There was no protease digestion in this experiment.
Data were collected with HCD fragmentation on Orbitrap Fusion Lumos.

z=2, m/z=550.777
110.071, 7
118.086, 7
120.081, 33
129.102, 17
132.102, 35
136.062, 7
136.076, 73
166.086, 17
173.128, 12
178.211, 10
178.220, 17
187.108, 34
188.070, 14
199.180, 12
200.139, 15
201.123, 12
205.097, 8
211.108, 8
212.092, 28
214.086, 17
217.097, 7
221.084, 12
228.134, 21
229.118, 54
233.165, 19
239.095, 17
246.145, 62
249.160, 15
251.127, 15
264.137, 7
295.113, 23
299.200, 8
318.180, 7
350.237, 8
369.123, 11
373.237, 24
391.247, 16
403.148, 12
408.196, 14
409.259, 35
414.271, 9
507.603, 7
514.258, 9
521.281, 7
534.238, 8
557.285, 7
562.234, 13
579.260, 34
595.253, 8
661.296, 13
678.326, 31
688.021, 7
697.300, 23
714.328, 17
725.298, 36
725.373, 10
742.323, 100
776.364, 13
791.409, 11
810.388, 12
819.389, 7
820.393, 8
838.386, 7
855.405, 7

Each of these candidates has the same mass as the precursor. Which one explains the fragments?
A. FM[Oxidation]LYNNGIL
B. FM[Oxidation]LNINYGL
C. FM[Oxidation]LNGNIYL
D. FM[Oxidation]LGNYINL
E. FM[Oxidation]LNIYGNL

D, i.e. FM[Oxidation]LGNYINL. Matching b and y ions: 3 for A, 3 for B, 4 for C, 7 for D and 5 for E.

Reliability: 99%
Annotation:
120.081	imm. F
132.102	y1+
136.076	imm. Y
228.134	y2-H2O+
229.118	y2-NH3+
246.145	y2+
295.113	b2+
408.196	b3+
562.234	b5-NH3+
579.260	b5+
678.326	b6-CH4SO+
714.328	a6+
725.298	b6-NH3+
742.323	b6+
791.409	b7-CH4SO+
838.386	b7-NH3+
855.405	b7+